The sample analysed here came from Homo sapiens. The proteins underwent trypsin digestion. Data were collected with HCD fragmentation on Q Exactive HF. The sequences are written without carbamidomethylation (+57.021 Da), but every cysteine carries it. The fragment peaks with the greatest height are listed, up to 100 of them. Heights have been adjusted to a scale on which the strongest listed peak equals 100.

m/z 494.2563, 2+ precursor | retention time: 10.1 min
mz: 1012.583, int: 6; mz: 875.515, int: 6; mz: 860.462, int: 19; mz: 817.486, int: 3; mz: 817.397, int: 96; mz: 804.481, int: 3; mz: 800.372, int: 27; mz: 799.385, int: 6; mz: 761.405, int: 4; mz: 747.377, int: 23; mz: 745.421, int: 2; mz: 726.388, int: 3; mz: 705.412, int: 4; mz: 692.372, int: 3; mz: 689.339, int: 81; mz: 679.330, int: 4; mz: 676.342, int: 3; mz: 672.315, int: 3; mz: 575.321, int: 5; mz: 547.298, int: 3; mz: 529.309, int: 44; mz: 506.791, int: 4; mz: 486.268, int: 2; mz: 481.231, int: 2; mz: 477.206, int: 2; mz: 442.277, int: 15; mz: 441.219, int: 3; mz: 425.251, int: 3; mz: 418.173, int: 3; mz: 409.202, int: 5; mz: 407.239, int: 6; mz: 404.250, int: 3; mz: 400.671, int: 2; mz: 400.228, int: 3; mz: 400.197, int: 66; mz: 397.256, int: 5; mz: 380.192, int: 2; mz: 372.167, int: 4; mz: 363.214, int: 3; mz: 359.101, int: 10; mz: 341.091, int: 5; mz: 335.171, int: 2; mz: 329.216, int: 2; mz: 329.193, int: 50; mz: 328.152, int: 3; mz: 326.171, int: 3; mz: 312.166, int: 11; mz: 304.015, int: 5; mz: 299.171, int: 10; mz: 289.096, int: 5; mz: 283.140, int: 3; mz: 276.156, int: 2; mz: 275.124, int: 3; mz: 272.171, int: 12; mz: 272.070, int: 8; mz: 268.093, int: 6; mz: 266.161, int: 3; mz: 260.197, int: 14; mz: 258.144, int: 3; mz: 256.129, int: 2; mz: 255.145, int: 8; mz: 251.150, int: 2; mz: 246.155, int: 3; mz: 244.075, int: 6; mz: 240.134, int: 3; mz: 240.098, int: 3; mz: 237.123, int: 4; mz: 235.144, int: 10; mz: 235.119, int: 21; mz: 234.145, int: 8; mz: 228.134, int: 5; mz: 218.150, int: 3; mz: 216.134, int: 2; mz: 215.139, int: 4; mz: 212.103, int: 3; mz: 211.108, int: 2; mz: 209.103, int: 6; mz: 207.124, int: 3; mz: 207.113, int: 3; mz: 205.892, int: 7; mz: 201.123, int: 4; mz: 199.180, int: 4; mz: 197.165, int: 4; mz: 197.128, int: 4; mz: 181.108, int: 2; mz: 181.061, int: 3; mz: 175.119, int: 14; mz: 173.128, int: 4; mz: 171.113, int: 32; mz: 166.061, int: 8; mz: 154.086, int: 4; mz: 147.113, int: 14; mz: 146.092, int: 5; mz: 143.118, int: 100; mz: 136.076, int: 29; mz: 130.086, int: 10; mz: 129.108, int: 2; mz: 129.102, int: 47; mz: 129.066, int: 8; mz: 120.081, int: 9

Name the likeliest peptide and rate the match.
1. AVQCSLGPR (confidence 0.99)

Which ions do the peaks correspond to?
175.119 is y1, 272.171 is y2, 329.193 is y3, 442.277 is y4, 529.309 is y5, 689.339 is y6, 817.397 is y7, 409.202 is y7++, 171.113 is b2, 299.171 is b3, 255.145 is y2-NH3, 312.166 is y3-NH3, 425.251 is y4-NH3, 672.315 is y6-NH3, 799.385 is y7-H2O, 800.372 is y7-NH3, 400.197 is y7-H2O++, 143.118 is a2, 173.128 is int SL-CO, 201.123 is int SL, 228.134 is int VQ, 240.134 is int SLG-H2O, 258.144 is int SLG, 289.096 is int QC, 418.173 is int CSLG
Further peaks fit a co-eluting peptide: VYAHHAVSTLGISK [z=3] - 147.113 is y1, 234.145 is y2, 404.250 is y4, 679.330 is b6, 705.412 is y7, 804.481 is y8, 875.515 is y9, 1012.583 is y10